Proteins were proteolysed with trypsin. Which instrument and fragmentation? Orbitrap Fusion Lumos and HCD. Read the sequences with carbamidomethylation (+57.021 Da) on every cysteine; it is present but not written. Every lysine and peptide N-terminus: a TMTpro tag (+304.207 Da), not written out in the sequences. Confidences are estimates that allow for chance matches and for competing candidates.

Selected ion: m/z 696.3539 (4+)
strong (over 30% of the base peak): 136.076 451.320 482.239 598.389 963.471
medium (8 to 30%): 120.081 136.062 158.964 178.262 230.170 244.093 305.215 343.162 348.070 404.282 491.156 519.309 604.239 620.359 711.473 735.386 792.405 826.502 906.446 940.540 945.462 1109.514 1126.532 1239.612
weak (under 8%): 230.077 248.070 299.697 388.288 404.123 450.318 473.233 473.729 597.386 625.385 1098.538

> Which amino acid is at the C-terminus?
K, that is, lysine.

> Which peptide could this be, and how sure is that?
VDTDGNGYISCNELNDLFK, probability 99%

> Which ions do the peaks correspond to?
y1 at 451.320; y2 at 598.389; y2++ at 299.697; y3 at 711.473; y4 at 826.502; y5 at 940.540; b1 at 404.282; b2 at 519.309; b3 at 620.359; b4 at 735.386; b5 at 792.405; b6 at 906.446; b7 at 963.471; b8 at 1126.532; b9 at 1239.612; b7-H2O at 945.462; b8-NH3 at 1109.514; a8 at 1098.538; internal-ND at 230.077; internal-NE at 244.093; internal-SC at 248.070; internal-LND at 343.162; internal-CNE at 404.123; internal-SCNE at 491.156; imm. F at 120.081; imm. Y at 136.076; intact tag at 305.215

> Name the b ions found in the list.
b1, b2, b3, b4, b5, b6, b7, b8 and b9.

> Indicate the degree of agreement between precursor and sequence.
The m/z should be 696.3517 in theory, so the error is +3.2 ppm.